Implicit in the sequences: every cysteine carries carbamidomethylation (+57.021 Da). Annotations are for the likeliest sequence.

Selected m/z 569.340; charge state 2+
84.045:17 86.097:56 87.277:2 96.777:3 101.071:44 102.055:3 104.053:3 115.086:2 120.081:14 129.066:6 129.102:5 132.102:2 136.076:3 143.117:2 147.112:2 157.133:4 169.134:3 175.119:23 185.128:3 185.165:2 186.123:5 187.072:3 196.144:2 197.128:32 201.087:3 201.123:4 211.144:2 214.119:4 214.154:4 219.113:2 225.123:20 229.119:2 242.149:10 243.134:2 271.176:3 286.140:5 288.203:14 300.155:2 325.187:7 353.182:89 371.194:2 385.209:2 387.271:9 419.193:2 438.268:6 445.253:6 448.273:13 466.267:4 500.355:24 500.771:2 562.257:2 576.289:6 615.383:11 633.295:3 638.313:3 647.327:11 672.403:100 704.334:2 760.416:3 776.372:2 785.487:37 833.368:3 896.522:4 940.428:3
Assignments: y1 at 175.12, y2 at 288.20, y3 at 387.27, y4 at 500.36, y5 at 615.38, y6 at 672.40, y7 at 785.49, b2 at 225.12, b3 at 353.18, b4 at 466.27, b6 at 638.31, y2-NH3 at 271.18, y8-NH3 at 896.52, y8-H2O 2+ at 448.27, a1 at 84.05, a2 at 197.13, a3 at 325.19, a4 at 438.27, internal-DL-CO at 201.12, internal-IQ-CO at 214.15, internal-DL at 229.12, internal-IQ at 242.15, internal-IGD at 286.14, internal-GDLV at 385.21, L/I immonium at 86.10, Q immonium at 101.07
Proposed peptides:
1) [-17.0265]-QIQIGDLVLR: 0.90
Formula: C51H88N14O15
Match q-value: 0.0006
Neutral mass: 1136.665 Da
Residues whose order the peaks leave open: Q1-I2

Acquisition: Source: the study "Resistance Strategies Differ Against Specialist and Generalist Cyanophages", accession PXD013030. Recorded for this sample: organism: Synechococcus; treatment: cyanophage infection. The digesting enzyme was trypsin. Acquisition: HCD on Q Exactive.